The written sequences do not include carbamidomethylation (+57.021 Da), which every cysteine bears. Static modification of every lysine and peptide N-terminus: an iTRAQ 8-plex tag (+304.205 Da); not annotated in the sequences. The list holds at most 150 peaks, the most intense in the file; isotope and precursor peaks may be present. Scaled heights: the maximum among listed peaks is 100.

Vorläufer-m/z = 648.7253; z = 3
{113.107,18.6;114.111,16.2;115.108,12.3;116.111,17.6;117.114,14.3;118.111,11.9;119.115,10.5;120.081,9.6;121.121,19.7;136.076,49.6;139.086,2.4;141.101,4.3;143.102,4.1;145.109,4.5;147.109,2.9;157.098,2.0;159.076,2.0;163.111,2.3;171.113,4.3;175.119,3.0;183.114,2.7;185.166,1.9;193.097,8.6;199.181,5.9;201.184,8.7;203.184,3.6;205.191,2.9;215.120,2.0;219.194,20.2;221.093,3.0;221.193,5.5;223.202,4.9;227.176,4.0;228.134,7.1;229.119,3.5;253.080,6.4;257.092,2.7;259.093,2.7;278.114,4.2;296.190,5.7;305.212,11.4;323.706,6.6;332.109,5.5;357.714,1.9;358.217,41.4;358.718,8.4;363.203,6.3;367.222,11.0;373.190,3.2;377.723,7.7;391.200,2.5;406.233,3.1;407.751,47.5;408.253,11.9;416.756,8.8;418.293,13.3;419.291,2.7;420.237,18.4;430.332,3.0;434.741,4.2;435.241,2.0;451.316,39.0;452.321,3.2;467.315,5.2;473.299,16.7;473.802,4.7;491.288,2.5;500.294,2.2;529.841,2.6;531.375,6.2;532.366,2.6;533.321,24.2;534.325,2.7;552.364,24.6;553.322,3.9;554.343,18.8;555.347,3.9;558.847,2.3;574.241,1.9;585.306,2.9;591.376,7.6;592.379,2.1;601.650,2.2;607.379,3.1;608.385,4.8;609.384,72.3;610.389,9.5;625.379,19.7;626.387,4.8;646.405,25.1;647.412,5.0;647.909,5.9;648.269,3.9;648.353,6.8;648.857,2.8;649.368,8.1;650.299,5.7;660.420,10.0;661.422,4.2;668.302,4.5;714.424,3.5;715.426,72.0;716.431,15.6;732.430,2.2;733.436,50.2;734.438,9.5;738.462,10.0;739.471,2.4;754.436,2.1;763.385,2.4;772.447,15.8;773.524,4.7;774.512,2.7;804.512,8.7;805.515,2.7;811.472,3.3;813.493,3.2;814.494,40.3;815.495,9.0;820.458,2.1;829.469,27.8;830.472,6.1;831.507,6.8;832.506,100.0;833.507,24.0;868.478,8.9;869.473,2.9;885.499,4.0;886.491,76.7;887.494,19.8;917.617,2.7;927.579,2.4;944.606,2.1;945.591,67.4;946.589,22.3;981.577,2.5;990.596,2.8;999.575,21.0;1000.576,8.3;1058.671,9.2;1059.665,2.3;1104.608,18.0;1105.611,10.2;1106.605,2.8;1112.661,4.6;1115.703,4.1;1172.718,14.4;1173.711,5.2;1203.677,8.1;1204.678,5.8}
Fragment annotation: 451.32 (y1), 552.36 (y2), 609.38 (y3), 772.45 (y4), 829.47 (y5), 886.49 (y6), 999.58 (y7), 500.29 (y7++), 1112.66 (y8), 420.24 (b1), 533.32 (b2), 646.41 (b3), 733.44 (b4), 832.51 (b5), 945.59 (b6), 1058.67 (b7), 1115.70 (b8), 1172.72 (b9), 591.38 (y3-H2O), 296.19 (y3-H2O++), 754.44 (y4-H2O), 377.72 (y4-H2O++), 406.23 (y5-H2O++), 868.48 (y6-H2O), 434.74 (y6-H2O++), 491.29 (y7-H2O++), 715.43 (b4-H2O), 814.49 (b5-H2O), 927.58 (b6-H2O), 804.51 (a5), 159.08 (internal-GT), 171.11 (internal-LG), 193.10 (internal-GY-CO), 199.18 (internal-IL-CO), 221.09 (internal-GY), 227.18 (internal-IL), 228.13 (internal-LGG), 278.11 (internal-GGY), 136.08 (imm Y), 305.21 (intact tag), 113.11 (reporter), 114.11 (reporter), 115.11 (reporter), 116.11 (reporter), 117.11 (reporter), 118.11 (reporter), 119.12 (reporter), 121.12 (reporter), 435.24 (y6-H2O++ isotope), 452.32 (y1 isotope), 534.33 (b2 isotope), 592.38 (y3-H2O isotope), 610.39 (y3 isotope), 647.41 (b3 isotope), 716.43 (b4-H2O isotope), 734.44 (b4 isotope), 805.52 (a5 isotope), 815.50 (b5-H2O isotope), 830.47 (y5 isotope), 833.51 (b5 isotope), 887.49 (y6 isotope), 946.59 (b6 isotope), 1000.58 (y7 isotope), 1059.67 (b7 isotope), 1173.71 (b9 isotope)
Sequence: DILSVILGGYGTK
Est. probability: 99%
Modifications: only the fixed ones | Molecular formula: C75[13C]14H150N20[15N]2O25 | Mass error: -0.6 ppm | Share of listed intensity explained: 68% | Bonds covered: 12 of 12 | Precursor neutral mass: 1943.154 Da

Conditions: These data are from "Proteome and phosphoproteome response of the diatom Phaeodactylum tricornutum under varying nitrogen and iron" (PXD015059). This sample is of Phaeodactylum tricornutum origin. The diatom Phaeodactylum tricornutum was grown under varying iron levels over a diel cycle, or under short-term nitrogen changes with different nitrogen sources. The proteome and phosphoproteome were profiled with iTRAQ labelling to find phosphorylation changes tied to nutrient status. Experimental condition: material: cells. Digestion of the proteins employed trypsin. Recorded on LTQ Orbitrap Velos.